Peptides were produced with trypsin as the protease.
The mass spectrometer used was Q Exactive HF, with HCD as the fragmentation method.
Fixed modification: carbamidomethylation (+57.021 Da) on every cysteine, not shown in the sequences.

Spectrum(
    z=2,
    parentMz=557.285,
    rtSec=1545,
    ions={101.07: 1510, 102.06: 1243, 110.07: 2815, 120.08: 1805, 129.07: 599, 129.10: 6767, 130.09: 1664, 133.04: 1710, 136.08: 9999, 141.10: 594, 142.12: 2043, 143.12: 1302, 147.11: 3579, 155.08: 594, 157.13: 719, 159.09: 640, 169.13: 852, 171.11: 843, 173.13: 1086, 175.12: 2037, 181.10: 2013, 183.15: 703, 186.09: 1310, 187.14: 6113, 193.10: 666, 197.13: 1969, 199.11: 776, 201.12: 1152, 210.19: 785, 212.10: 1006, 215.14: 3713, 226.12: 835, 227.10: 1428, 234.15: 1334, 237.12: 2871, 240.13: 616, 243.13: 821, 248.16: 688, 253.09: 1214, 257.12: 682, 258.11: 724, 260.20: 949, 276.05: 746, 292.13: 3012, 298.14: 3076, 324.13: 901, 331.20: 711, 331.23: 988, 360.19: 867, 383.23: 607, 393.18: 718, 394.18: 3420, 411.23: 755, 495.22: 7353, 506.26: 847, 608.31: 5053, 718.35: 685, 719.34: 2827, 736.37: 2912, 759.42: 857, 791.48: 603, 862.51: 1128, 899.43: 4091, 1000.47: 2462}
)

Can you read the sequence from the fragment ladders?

The precursor appears at m/z 557.285 with charge 2+; its neutral mass is 1112.555 Da.

y series, read from the C-terminus, starting from water plus a proton (19.018):
y1 147.11: +128.09 = K
y2 234.15: +87.04 = S
y3 394.18: +160.03 = C(+57.02)
y4 495.22: +101.04 = T
y5 608.31: +113.09 = L/I
y6 736.37: +128.06 = Q
y7 899.43: +163.06 = Y
y8 1000.47: +101.04 = T
Whole peptide (MH+) minus the last y ion: 113.09 = L/I

b ladder from the N-terminus, baseline proton = 1.007:
b2 215.14: +214.13 = a mass that would fit L/I + T
b4 506.26: +291.12 = a mass that would fit Q + Y

The match is the peptide ITYQITCSK. Its calculated mass is 1112.554 Da. The ladders do not distinguish L from I.

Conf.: secure
Fragment assignments:
| m/z | ion |
|---|---|
| 136.08 | Imm-Y |
| 495.22 | y4 |
| 129.10 | y1-18 |
| 187.14 | a2 |
| 608.31 | y5 |
| 899.43 | y7 |
| 215.14 | b2 |
| 147.11 | y1 |
| 394.18 | y3 |
| 292.13 | int YQ |
| 736.37 | y6 |
| 719.34 | y6-17 |
| 1000.47 | y8 |
| 197.13 | b2-18 |
| 133.04 | Imm-C(cam) |
| 130.09 | y1-17 |
| 101.07 | Imm-Q |
| 234.15 | y2 |
| 360.19 | b3-18 |
| 506.26 | b4 |
| 393.18 | int TYQ |
| 718.35 | y6-18 |